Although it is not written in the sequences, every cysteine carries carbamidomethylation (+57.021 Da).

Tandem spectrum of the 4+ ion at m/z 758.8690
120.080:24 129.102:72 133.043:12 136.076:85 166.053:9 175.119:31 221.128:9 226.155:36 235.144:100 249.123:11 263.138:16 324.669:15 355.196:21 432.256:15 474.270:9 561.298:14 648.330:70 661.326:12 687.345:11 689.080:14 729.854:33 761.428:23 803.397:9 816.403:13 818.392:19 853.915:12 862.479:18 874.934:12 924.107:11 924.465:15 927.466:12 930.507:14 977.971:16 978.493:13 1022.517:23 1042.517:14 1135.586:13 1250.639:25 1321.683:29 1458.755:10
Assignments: 120.080: imm(F); 133.043: imm(C(cam)); 136.076: imm(Y); 175.119: y1; 221.128: internal TF-CO; 226.155: internal PK; 235.144: a2; 249.123: internal TF; 263.138: b2; 324.669: y5 2+; 355.196: internal PKE; 432.256: y3; 561.298: y4; 648.330: y5; 661.326: y11 2+; 687.345: internal PKEFNA; 729.854: y12 2+; 761.428: y6; 803.397: y13 2+; 853.915: y14 2+; 924.107: y23 3+; 977.971: y16 2+; 1135.586: y9
Peptide matches:
1) YVPKEFNAETFTFHADICTLSEKER, secure, 99%
PTMs: only the fixed ones; Chemical formula: C136H202N34O43S; Error: +2.7 ppm; Bonds covered: 12 of 24; Residues the ladder does not order: Y1-V2, P3-E9, T10-F11, A15-D16, I17-T19, K23-E24

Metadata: Sample: Homo sapiens. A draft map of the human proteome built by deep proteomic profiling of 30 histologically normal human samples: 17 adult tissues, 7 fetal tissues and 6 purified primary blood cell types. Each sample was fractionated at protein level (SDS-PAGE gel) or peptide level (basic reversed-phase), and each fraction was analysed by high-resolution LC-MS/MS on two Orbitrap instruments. Recorded for this sample: clinical group: histologically normal; time: fetal; material: gut; extract: basic reversed-phase peptide fractionation; method: basic reversed-phase fractionation, LTQ Orbitrap Elite; fraction: 17. Fragmentation | HCD.